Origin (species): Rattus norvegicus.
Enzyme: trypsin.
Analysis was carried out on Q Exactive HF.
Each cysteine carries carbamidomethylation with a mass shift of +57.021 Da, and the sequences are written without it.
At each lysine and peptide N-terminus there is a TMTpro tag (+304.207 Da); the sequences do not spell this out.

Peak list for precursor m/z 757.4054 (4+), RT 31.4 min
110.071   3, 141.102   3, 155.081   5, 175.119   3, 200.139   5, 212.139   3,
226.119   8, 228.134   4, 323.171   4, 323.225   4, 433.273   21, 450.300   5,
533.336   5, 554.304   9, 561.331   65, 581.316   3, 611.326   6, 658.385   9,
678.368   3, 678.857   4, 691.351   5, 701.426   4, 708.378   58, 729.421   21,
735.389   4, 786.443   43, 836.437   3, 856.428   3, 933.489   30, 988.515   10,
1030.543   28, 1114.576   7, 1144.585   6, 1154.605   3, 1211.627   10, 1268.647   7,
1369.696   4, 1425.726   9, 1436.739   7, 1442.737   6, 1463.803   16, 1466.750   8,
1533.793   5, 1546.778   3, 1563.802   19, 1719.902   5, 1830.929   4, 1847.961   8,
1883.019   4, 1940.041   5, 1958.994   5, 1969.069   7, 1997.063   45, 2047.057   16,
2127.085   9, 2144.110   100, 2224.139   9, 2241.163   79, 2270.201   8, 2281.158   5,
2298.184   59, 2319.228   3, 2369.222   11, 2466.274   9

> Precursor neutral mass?
M = (m/z − 1.00728) × 4 = 3025.592 Da.

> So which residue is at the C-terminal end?
Arginine, i.e. R.

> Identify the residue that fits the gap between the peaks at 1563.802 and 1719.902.
Peak-to-peak difference 156.100; matches arginine (R), residue mass 156.101.

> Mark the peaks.
155.081 internal-GP; 175.119 y1; 226.119 internal-QP; 323.171 internal-PPQ; 433.273 b1; 533.336 a2; 554.304 y5; 561.331 b2; 581.316 internal-PAQQR; 611.326 y6; 658.385 b3; 678.368 internal-PPAQQR; 691.351 y7-NH3; 701.426 a4; 708.378 y7; 729.421 b4; 786.443 b5; 836.437 y8; 933.489 y9; 988.515 y19^2; 1030.543 y10; 1144.585 y12; 1369.696 y14; 1463.803 b11; 1466.750 y15; 1546.778 y16-NH3; 1563.802 y16; 1719.902 y17; 1830.929 y18-NH3; 1847.961 y18; 1883.019 b15; 1940.041 b16; 1958.994 y19-NH3; 1969.069 a17; 1997.063 b17; 2047.057 y20; 2127.085 y21-NH3; 2144.110 y21; 2224.139 y22-NH3; 2241.163 y22; 2281.158 y23-NH3; 2298.184 y23; 2319.228 b20; 2369.222 y24; 2466.274 y25

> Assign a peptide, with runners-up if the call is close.
QQPAGPPAQQRPPPQGGPPQPGPGPQR
Confidence: 99%